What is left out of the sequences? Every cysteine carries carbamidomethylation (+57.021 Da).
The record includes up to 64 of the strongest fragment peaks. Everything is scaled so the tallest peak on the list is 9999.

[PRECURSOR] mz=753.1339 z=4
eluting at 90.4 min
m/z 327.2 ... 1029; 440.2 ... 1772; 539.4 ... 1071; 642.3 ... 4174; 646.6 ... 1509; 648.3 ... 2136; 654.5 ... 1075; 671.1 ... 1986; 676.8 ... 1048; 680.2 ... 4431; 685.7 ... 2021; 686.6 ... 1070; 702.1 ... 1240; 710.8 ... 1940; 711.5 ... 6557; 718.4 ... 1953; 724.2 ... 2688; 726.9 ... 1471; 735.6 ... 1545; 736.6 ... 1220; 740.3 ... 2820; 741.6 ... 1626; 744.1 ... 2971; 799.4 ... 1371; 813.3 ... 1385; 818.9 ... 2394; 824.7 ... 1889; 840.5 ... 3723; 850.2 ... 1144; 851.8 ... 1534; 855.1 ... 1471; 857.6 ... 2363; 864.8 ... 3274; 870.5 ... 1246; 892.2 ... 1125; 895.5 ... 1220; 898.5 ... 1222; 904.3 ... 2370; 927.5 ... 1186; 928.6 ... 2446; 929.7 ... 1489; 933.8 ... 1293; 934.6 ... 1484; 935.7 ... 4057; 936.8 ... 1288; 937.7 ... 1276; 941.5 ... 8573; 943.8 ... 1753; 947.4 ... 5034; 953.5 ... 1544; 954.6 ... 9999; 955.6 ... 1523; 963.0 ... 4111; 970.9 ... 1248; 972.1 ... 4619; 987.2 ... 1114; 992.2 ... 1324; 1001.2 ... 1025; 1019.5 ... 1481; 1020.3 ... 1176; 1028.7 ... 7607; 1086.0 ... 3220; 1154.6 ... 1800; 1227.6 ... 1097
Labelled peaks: 327.2 = y3 | 440.2 = y4 | 539.4 = y5 | 654.5 = y6 | 711.5 = y7 | 840.5 = y8 | 954.6 = y9 | 1154.6 = y11 | 947.4 = y25^3 | 864.8 = b15^2 | 928.6 = b16^2 | 972.1 = b17^2 | 1028.7 = b18^2 | 1086.0 = b19^2 | 963.0 = b17-H2O^2 | 898.5 = b8-NH3 or y24-H2O^3 | 955.6 = y9 M+1
Best match: AVEQEENDAK[+8.0142]K[+8.0142]DQLLQSLNEGDVIDGK[+8.0142]
Estimated probability: 0.99
PTMs: a heavy SILAC label on K10, a heavy SILAC label on K11 and a heavy SILAC label on K27
Monoisotopic mass: 3008.5000 Da
Precursor mass error: +2.1 ppm
Matched intensity: 40%
Cleavages seen: 11 of 26
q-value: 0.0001
From protein: Small ribosomal subunit protein bS1 (rpsA, A0A0H3K8N9)
Position in protein: 174-200
Precursor neutral mass: 3008.506 Da
Stretches of unproven order: A1-V2, E3-L15, D25-K27

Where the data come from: The material is from Staphylococcus aureus subsp. aureus str. Newman. The digest was prepared with trypsin. Dissociation method: CID. Low-resolution MS/MS; allow 0.5 m/z on fragment masses.